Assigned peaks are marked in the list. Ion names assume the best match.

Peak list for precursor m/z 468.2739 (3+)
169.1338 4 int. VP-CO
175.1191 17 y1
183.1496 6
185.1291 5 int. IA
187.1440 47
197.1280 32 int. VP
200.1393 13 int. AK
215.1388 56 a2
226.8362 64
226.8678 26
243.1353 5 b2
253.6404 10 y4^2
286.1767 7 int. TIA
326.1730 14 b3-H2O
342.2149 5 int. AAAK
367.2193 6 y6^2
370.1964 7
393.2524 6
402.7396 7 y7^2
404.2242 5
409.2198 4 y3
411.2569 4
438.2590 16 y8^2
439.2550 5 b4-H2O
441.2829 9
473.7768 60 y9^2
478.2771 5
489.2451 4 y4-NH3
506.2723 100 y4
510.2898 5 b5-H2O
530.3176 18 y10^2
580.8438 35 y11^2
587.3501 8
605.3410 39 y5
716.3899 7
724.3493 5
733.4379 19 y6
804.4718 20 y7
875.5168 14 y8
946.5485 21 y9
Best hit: EITIAAAKVPSFR
Estimated probability: 0.99
Molecular formula: C64H107N17O18; Theoretical neutral mass: 1401.7980 Da; Precursor error: +1.3 ppm; Bond coverage: 10 of 12; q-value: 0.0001; Protein match: DNA-binding protein HU-beta (hupB, P0ACF6); Position in protein: 68-80; Observed mass: 1401.800 Da

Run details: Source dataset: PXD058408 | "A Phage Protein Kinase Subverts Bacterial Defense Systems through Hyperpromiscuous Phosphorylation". Organism of origin: Escherichia coli. Sample details: material: cells. The proteins had been digested by trypsin. Method used for fragmentation: HCD.